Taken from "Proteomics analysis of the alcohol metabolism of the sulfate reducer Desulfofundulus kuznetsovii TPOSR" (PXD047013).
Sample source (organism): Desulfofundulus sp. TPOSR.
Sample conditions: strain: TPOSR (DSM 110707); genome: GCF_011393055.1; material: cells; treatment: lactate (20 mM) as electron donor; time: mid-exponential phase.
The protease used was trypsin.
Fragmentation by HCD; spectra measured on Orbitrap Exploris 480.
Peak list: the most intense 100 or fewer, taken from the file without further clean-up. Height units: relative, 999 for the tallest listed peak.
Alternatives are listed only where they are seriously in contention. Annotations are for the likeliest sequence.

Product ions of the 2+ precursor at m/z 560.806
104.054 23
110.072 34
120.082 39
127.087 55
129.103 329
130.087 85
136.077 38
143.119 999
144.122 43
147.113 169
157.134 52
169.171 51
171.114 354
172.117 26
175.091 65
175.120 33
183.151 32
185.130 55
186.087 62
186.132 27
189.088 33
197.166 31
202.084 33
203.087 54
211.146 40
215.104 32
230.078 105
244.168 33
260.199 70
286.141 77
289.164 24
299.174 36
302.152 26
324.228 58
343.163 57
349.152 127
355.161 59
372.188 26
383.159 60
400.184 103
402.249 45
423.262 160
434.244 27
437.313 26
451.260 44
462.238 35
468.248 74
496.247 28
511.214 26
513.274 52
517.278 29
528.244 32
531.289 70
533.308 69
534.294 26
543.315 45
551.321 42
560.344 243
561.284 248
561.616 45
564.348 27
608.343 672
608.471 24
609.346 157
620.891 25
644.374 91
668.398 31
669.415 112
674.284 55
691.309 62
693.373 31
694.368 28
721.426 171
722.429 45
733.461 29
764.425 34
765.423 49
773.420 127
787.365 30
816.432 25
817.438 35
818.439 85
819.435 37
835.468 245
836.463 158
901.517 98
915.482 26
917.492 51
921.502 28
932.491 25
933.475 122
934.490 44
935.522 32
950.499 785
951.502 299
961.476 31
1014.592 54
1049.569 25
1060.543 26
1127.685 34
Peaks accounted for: 129.103 [y1-H2O], 130.087 [y1-NH3], 136.077 [imm Y], 143.119 [a2], 144.122 [a2 13C], 147.113 [y1], 171.114 [b2], 172.117 [b2 13C], 186.087 [internal GQ], 202.084 [internal DN-CO], 215.104 [internal VD], 230.078 [internal DN], 260.199 [y2], 286.141 [b3], 299.174 [internal IGQ], 343.163 [internal DNI], 349.152 [internal GQY], 372.188 [a4], 383.159 [b4-NH3], 400.184 [b4], 423.262 [y3], 462.238 [internal IGQY], 496.247 [b5-NH3], 513.274 [b5], 533.308 [y4-H2O], 534.294 [y4-NH3], 551.321 [y4], 608.343 [y5], 609.346 [y5 13C], 721.426 [y6], 722.429 [y6 13C], 818.439 [y7-NH3], 819.435 [y7-NH3 13C], 835.468 [y7], 932.491 [y8-H2O], 933.475 [y8-NH3], 950.499 [y8], 951.502 [y8 13C], 1049.569 [y9]
Interpretation: AVDNIGQYIK [very strong, 99%]
PTMs: none | Formula: C50H81N13O16 | Monoisotopic mass: 1119.5924 Da | Matched intensity: 65% | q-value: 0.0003